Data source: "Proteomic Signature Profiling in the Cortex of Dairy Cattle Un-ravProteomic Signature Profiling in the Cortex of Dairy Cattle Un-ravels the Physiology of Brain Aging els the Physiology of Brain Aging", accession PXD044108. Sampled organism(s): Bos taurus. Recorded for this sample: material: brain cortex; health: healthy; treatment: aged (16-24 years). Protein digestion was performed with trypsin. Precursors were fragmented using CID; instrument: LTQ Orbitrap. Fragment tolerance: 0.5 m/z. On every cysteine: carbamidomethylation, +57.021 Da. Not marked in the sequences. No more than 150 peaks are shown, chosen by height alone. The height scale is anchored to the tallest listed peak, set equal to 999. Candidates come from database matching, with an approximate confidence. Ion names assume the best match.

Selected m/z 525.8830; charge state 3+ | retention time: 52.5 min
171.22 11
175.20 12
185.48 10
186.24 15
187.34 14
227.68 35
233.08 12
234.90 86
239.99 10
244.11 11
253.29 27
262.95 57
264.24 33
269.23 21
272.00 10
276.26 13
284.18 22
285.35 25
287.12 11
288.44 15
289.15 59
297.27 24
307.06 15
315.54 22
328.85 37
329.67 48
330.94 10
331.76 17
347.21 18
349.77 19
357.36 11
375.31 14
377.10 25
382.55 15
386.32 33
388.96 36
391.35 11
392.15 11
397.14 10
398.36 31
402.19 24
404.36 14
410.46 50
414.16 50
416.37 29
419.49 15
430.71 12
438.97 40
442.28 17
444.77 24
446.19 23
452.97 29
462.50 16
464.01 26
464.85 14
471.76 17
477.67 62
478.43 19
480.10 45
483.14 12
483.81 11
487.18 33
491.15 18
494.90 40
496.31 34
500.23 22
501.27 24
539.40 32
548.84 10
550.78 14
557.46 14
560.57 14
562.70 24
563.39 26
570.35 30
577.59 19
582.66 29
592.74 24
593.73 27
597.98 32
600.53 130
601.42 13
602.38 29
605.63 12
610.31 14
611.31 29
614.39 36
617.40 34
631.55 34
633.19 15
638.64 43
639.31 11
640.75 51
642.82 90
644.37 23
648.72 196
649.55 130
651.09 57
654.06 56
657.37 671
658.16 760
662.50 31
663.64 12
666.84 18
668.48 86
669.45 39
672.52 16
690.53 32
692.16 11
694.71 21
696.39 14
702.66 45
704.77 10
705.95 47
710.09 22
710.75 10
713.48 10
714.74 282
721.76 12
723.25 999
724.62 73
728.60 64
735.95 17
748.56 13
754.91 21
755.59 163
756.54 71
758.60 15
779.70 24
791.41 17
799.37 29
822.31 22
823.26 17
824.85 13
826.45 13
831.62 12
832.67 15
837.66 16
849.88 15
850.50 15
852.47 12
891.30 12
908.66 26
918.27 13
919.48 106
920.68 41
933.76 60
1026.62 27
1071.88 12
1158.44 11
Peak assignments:
y2: 289.15
y5: 668.48
y6: 755.59
y10++: 600.53
y11++: 657.37
y12++: 723.25
b2: 262.95
b3: 377.10
b6: 658.16
a2: 234.90
y11-NH3++ or y11-H2O++: 648.72
y5 iso1: 669.45
y6 iso1: 756.54
Likeliest peptide: MMNGSHYSYSENR
Est. probability: 99%
Could also be: none close
Mods: none
Theoretical neutral mass: 1574.6242 Da
Precursor mass error: +1.9 ppm
Explained intensity: 47%
Taxon: Bos taurus
Measured neutral mass: 1574.627 Da
Stretches of unproven order: G4-H6, Y9-E11, N12-R13